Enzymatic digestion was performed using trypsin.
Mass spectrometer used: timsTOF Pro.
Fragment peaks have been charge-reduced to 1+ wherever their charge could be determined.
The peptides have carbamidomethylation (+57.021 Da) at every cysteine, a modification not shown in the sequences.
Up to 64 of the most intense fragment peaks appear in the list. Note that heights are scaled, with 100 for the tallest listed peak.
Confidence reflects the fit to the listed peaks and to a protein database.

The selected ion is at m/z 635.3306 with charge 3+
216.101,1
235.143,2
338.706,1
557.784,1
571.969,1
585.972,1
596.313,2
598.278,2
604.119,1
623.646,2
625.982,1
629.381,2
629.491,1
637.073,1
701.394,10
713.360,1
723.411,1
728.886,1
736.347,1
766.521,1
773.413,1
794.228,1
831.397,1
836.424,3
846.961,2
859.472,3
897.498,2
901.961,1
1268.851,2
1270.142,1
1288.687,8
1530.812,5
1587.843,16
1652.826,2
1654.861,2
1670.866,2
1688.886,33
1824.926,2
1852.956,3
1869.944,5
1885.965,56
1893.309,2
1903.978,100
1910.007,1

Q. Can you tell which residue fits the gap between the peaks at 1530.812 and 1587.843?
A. The spacing of 57.031 matches glycine (G), whose residue mass is 57.021.

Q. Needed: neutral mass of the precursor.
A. That works out to 1902.970 Da: (m/z − 1.00728) × 3.

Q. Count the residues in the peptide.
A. Number of residues: 16.

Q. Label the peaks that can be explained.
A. 859.472 (y7); 1288.687 (y10 +SQK[hydroxyisobutyryl]); 701.394 (y11²⁺ +I); 1530.812 (y12 +E); 1587.843 (y13 +G); 1688.886 (y14 +T); 901.961 (y15²⁺ +N); 216.101 (b2 +TN); 831.397 (b8); 1670.866 (b14); 836.424 (y14-NH3²⁺); 598.278 (b6-H2O); 713.360 (b12-NH3²⁺); 1652.826 (b14-H2O); 1903.978 (p)

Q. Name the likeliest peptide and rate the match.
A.
* TNTGEISQK[hydroxyisobutyryl]HFLLDSK, 0.85
* TNTGEISQKHFLLDSK[hydroxyisobutyryl], 0.05
The fragments leave the site open.

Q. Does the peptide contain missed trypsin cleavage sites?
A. The peptide contains none.

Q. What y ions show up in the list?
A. y7, y10, y11, y12, y13, y14 and y15.

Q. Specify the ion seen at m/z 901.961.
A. m/z 901.961 is labelled y15²⁺, which refers to the last 15 residues (NTGEISQKHFLLDSK), charge 2+.